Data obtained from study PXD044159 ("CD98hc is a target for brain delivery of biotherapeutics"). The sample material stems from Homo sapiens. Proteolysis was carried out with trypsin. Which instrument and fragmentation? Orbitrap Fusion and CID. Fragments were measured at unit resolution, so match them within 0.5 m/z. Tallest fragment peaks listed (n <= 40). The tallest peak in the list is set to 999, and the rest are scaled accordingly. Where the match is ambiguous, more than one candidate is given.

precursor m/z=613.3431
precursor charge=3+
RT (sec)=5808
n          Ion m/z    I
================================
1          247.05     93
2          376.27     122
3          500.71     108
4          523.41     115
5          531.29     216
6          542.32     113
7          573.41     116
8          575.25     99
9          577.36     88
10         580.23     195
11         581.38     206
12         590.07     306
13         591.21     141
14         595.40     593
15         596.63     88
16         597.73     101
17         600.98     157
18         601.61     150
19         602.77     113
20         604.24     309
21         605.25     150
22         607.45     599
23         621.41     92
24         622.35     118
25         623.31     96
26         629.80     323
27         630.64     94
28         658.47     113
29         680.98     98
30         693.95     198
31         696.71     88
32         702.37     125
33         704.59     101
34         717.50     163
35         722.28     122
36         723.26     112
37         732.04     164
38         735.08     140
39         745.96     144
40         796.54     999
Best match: FVTSC[Carbamidomethyl]SRPPLLGFK[TMT6plex]
Posterior probability: 0.99
Other contenders: none
Chemical formula: C82[13C]4H137N20[15N]O21S | Mass error: -2.6 ppm | Explained intensity: 52% | Bond coverage: 8 of 13 | Organism: Homo sapiens | Stretches of unproven order: F1-V2, S6-L10
Peaks accounted for: y1 (376.27); y2 (523.41); y3 (580.23); y9^2 (622.35); y10^2 (702.37); y11^2 (745.96); y12^2 (796.54); b2 (247.05); b5 (595.40); b10^2 (573.41); b11^2 (629.80); b12^2 (658.47); b13^2 (732.04); b5-18 (577.36); precursor-18^3 (607.45)